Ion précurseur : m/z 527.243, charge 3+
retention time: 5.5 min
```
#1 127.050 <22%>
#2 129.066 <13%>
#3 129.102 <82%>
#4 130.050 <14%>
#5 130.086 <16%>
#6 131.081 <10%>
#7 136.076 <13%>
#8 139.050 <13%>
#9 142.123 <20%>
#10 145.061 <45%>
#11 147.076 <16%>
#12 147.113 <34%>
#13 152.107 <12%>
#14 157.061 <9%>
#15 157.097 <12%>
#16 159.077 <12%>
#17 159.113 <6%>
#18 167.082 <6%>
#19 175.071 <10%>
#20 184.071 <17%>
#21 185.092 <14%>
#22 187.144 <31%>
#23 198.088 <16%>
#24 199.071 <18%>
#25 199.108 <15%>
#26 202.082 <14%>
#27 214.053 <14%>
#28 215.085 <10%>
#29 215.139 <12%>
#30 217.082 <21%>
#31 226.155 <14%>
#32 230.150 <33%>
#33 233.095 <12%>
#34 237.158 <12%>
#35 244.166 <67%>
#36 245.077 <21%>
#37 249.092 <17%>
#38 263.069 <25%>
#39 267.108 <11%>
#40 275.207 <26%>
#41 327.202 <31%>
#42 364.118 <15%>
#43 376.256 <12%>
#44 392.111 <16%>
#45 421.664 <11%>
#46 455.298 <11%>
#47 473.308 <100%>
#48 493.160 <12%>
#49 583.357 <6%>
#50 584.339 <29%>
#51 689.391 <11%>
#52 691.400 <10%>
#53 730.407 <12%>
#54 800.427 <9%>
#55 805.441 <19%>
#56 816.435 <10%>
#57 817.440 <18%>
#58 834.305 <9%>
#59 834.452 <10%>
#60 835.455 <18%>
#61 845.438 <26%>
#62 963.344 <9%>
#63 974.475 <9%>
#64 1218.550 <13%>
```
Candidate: LTM(+15.99)DEEDEQPTKK [99%]
Elemental formula: C64H106N16O28S | Bond coverage: 9 of 12 | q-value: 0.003 | Precursor neutral mass: 1578.707 Da | Residues whose order the peaks leave open: L1-T2, D4-E5, E8-Q9
Ions assigned: 129.102 (y1-H2O), 130.086 (y1-NH3), 147.113 (y1), 187.144 (a2), 215.139 (b2), 237.158 (y4^2), 275.207 (y2), 327.202 (int PTK), 364.118 (int TM(+15.99)D), 376.256 (y3), 392.111 (int M(+15.99)DE), 455.298 (y4-H2O), 473.308 (y4), 493.160 (int TM(+15.99)DE), 583.357 (y5-H2O), 584.339 (y5-NH3), 730.407 (y6), 845.438 (y7), 974.475 (y8), 1218.550 (y10)

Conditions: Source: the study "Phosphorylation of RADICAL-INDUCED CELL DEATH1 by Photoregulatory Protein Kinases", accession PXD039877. The sample was obtained from Arabidopsis thaliana. Sample details: material: recombinant GST-RCD1 protein; treatment: in vitro kinase assay with GST-PPK4; extract: TiO2 phosphopeptide enrichment. Digestion of the proteins employed trypsin. Fragmentation was carried out by HCD, with Q Exactive HF as the instrument.